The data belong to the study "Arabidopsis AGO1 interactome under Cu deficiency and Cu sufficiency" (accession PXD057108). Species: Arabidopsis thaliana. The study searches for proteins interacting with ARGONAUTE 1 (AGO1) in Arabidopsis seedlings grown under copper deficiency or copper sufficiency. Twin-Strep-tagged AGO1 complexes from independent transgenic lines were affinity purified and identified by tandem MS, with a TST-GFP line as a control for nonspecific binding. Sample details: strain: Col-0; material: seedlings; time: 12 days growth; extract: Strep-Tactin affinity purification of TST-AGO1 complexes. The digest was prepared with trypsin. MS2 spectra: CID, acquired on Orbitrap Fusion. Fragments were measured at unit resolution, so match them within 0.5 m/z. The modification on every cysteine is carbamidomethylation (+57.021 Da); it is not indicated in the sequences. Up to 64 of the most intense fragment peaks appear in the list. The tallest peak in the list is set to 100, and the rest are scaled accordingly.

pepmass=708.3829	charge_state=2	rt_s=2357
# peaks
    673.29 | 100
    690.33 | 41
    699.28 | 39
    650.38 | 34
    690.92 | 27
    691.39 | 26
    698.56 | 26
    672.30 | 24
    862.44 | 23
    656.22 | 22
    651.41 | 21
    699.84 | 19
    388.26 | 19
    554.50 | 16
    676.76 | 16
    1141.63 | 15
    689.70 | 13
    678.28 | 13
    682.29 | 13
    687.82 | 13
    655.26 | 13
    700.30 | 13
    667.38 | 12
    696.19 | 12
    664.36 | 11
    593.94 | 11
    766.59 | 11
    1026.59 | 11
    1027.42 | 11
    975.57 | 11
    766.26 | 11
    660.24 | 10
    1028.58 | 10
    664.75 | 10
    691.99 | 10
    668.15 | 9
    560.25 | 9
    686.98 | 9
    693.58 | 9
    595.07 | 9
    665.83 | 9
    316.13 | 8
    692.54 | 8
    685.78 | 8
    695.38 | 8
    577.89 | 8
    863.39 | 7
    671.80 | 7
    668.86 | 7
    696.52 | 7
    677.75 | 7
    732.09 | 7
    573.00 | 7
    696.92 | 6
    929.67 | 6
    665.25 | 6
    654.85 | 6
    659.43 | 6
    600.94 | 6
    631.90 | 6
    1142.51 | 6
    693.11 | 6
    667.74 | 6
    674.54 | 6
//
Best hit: KALQLPDYPDQK, 0.99
Modified residues: none
Error: +4.0 ppm
Matched intensity: 20%
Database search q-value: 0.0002
Stretches of unproven order: K1-Q4, P6-D7, Q11-K12
Fragment annotation:
ion	m/z
b5	554.50
y5	650.38
p-H2O^2+	699.28
b7	766.59
y7	862.44
y7 13C	863.39
b8	929.67
y8	975.57
b9	1026.59
b10	1141.63
b10 13C	1142.51